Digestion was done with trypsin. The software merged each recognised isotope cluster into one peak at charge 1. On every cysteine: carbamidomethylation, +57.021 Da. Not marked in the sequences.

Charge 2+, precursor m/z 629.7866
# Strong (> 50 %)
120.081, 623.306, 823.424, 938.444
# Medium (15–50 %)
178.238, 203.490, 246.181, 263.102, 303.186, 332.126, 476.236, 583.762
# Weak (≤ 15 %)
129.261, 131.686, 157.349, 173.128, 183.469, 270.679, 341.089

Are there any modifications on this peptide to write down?
Yes. To be listed: acetylation on the N-terminus.

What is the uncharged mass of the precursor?
It comes to 1257.559 Da, via (m/z − 1.00728) × 2.

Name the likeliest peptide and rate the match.
[Acetyl]-MFDSIFDDVK (secure)

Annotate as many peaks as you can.
120.081: immonium F, 623.306: y5, 823.424: y7, 938.444: y8, 263.102: internal FD, 476.236: y4, 246.181: y2

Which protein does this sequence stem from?
Signal peptidase complex catalytic subunit SEC11 (LOC113506419, A0A7E5WW41, Trichoplusia ni), residues 1 to 10.

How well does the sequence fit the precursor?
The error is -0.1 ppm, given a calculated m/z of 629.7866.